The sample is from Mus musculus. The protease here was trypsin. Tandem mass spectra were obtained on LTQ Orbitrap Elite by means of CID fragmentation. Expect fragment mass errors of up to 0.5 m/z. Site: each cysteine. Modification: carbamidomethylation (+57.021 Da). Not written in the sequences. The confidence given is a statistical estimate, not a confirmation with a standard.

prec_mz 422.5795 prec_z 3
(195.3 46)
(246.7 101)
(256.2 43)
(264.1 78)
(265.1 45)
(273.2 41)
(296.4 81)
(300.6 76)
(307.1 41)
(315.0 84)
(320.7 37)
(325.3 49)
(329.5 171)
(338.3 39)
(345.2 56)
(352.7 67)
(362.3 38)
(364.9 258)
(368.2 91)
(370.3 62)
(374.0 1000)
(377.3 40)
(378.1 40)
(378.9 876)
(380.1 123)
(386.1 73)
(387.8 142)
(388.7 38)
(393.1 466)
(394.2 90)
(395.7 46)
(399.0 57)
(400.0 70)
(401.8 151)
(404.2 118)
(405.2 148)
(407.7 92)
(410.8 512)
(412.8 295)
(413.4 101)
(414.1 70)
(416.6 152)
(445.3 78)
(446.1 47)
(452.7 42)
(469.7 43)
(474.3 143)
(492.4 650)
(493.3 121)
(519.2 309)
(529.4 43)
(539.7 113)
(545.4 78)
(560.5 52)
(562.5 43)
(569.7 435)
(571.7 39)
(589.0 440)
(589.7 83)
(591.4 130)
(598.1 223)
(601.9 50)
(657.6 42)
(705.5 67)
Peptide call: no reliable match
Precursor neutral mass: 1264.717 Da